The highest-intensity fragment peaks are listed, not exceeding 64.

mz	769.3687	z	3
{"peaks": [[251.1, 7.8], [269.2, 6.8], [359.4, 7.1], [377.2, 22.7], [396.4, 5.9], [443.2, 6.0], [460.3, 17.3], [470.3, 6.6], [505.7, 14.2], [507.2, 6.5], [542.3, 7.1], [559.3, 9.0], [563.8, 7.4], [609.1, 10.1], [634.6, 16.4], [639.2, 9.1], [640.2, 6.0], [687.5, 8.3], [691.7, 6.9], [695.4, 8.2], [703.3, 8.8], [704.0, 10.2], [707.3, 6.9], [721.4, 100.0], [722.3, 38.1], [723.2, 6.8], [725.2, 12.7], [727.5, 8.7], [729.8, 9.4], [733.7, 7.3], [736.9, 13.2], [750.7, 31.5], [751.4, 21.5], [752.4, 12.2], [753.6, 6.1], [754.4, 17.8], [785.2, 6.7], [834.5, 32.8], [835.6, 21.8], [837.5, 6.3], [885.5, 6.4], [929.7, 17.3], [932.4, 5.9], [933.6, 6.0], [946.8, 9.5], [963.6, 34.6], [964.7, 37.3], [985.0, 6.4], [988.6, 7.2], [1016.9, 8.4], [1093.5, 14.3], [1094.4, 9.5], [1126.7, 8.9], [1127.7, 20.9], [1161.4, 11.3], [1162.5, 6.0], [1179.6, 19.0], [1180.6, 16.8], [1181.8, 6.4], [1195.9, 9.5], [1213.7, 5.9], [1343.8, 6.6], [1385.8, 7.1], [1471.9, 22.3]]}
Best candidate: TTRTPEEGGYSYEISEKTTR via the M+1 peak
Chance of being right: 0.99
Explained intensity: 51%
Backbone bonds with an ion: 9 of 19
Source protein: Microtubule-associated protein 1B (Map1b, P14873)
Residues whose order the peaks leave open: T1-T4, P5-G9, E16-K17, T18-R20
Ions assigned: 721.4: y6, 722.3: y6 13C, 964.7: b17^2, 963.6: y8, 834.5: y7, 377.2: y3, 1471.9: b13, 835.6: y7 13C, 1179.6: b11, 460.3: b4, 929.7: b9, 1180.6: b11 13C, 634.6: y5, 1126.7: y9, 703.3: y6-H2O, 727.5: b13-H2O^2, 563.8: y9^2, 443.2: b4-NH3, 1213.7: y10

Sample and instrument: The sample analysed here came from Mus musculus. Sample conditions: strain: Neuro2A; material: anti-FLAG immunoprecipitate from whole cell extract; extract: anti-FLAG affinity purification, SDS-PAGE. Enzyme used for proteolysis: trypsin. Spectrometer: LTQ Orbitrap. Fragment m/z values are accurate only to about 0.5.